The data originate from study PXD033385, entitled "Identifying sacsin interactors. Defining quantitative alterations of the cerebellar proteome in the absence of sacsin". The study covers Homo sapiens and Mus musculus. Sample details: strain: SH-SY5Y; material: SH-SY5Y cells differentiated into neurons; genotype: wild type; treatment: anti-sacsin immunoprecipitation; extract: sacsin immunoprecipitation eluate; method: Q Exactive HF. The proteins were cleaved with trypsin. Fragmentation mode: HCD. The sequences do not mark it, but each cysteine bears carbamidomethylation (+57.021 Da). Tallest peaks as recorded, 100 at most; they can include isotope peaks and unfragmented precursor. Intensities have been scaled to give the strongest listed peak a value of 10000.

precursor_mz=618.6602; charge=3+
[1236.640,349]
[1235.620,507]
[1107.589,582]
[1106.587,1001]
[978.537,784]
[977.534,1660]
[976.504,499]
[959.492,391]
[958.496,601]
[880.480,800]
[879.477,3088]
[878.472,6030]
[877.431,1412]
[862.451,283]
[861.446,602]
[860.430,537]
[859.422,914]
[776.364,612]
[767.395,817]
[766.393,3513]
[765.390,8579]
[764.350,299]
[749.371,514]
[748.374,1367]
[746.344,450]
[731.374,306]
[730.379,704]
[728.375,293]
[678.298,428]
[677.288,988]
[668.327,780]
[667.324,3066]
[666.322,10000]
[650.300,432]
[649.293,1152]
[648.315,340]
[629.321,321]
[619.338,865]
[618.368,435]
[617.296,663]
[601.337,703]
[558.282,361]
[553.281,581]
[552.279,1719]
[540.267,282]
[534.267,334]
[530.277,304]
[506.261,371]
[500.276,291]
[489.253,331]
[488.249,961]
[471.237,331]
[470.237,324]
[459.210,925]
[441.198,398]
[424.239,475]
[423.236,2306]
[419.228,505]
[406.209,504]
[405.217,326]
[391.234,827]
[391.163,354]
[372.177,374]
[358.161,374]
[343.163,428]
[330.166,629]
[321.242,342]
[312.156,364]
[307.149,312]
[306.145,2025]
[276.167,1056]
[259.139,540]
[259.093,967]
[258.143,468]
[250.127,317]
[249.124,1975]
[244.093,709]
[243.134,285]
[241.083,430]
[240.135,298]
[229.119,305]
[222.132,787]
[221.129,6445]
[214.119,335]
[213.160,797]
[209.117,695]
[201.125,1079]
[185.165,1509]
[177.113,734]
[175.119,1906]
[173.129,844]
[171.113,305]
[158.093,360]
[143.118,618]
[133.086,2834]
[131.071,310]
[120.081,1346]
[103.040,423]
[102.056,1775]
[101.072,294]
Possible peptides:
* TFGISLEEVLVNEFTR - very strong, 99%
Modifications: none | Molecular formula: C84H132N20O27 | Calculated mass: 1852.9571 Da | Mass error: +0.9 ppm | Share of listed intensity explained: 85% | Bond coverage: 14 of 15 | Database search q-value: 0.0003 | Protein match: Rho GTPase-activating protein 36 (ARHGAP36, Q6ZRI8) | Residues: 112-127 | Organism: Homo sapiens | Precursor neutral mass: 1852.959 Da
Fragment annotation: 666.322 = y5, 765.390 = y6, 221.129 = a2, 878.472 = y7, 766.393 = y6 isotope, 879.477 = y7 isotope, 667.324 = y5 isotope, 423.236 = y3, 306.145 = b3, 249.124 = b2, 175.119 = y1, 102.056 = immonium E, 552.279 = y4, 977.534 = y8, 185.165 = int. VL-CO, 877.431 = b8, 120.081 = immonium F, 649.293 = y5-NH3, 201.125 = int. IS, 276.167 = y2, 1106.587 = y9, 259.093 = int. EE, 488.249 = b5-H2O, 459.210 = int. SLEE, 859.422 = b8-H2O, 173.129 = int. IS-CO, 391.234 = a4, 767.395 = y6 2nd isotope, 880.480 = y7 2nd isotope, 213.160 = int. VL, 222.132 = a2 isotope, 978.537 = y8 isotope, 668.327 = y5 2nd isotope, 244.093 = int. NE, 730.379 = b7-H2O, 601.337 = b6-H2O, 330.166 = int. SLE, 143.118 = int. GI-CO, 861.446 = y7-NH3, 958.496 = b9-H2O, 1107.589 = y9 isotope, 553.281 = y4 isotope, 259.139 = y2-NH3, 860.430 = b8-H2O isotope, 1235.620 = y10, 419.228 = b4, 406.209 = y3-NH3, 976.504 = b9, 424.239 = y3 isotope, 258.143 = int. GIS, 650.300 = y5-NH3 isotope, 241.083 = int. EE-H2O, 343.163 = int. VNE, 959.492 = b9-H2O isotope, 358.161 = int. EEV, 372.177 = int. LEE, 506.261 = b5, 312.156 = int. SLE-H2O, 158.093 = y1-NH3, 391.163 = int. NEF, 648.315 = y5-H2O, 214.119 = int. VN, 534.267 = y4-H2O, 489.253 = b5-H2O isotope, 250.127 = b2 isotope, 307.149 = b3 isotope, 229.119 = int. EV, 171.113 = int. GI, 240.135 = int. GIS-H2O, 243.134 = int. LE, 862.451 = y7-NH3 isotope